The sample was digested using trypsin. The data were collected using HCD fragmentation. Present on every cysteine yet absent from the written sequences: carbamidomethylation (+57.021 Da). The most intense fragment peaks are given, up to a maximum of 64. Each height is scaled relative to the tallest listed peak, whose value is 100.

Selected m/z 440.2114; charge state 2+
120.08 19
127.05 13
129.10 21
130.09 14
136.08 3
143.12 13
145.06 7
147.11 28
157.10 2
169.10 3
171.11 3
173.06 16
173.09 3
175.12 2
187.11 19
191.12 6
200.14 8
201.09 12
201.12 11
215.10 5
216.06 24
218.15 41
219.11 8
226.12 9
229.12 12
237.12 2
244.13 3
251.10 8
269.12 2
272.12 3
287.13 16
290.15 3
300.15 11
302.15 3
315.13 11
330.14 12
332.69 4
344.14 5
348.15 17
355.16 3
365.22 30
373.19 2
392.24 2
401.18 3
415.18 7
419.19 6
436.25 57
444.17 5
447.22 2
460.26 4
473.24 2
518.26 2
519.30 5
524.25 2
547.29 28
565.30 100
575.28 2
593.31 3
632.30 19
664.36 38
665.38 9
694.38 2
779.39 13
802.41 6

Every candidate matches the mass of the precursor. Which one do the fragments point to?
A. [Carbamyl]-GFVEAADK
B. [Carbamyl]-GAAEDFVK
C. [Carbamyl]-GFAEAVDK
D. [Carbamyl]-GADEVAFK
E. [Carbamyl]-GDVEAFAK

Candidate E, [Carbamyl]-GDVEAFAK.

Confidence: 99%
Peak labels: 147.11 = y1, 218.15 = y2, 365.22 = y3, 436.25 = y4, 565.30 = y5, 664.36 = y6, 332.69 = y6++, 779.39 = y7, 216.06 = b2, 315.13 = b3, 444.17 = b4, 129.10 = y1-H2O, 130.09 = y1-NH3, 200.14 = y2-H2O, 201.12 = y2-NH3, 547.29 = y5-H2O, 287.13 = a3, 173.09 = internal EA-CO, 187.11 = internal DV-CO, 191.12 = internal AF-CO, 201.09 = internal EA, 215.10 = internal DV, 219.11 = internal AF, 229.12 = internal VE, 290.15 = internal AFA, 300.15 = internal VEA, 330.14 = internal EAF-H2O, 344.14 = internal DVE, 348.15 = internal EAF, 415.18 = internal DVEA, 447.22 = internal VEAF, 120.08 = imm F